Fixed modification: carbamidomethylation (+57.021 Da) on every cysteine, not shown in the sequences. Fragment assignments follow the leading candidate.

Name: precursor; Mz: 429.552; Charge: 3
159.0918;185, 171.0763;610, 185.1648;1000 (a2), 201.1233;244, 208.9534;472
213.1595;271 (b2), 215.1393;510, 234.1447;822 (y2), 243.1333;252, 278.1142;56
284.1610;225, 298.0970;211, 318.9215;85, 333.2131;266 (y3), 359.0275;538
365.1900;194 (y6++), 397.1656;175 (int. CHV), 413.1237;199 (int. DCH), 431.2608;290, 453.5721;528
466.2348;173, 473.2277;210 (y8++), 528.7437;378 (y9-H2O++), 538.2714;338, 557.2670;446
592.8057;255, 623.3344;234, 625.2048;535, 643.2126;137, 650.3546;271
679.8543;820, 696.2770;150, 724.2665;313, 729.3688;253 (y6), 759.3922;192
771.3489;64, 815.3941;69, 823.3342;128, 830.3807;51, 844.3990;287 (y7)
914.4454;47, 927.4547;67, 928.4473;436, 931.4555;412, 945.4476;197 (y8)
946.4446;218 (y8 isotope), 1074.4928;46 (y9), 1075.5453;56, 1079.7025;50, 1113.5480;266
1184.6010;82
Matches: {"VLETDCHVVSK": "99%"}
Formula: C54H91N15O19S
Backbone bonds with an ion: 6 of 10
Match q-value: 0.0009
Protein match: Fetuin B (fetub, A0A1S3KK24)
Protein positions: 81-91
Protein's organism: Salmo salar
Measured neutral mass: 1285.634 Da

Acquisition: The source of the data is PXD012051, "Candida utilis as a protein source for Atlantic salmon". The sample was taken from Salmo salar. Recorded for this sample: material: blood plasma. Digestion: trypsin. MS/MS acquired on Q Exactive.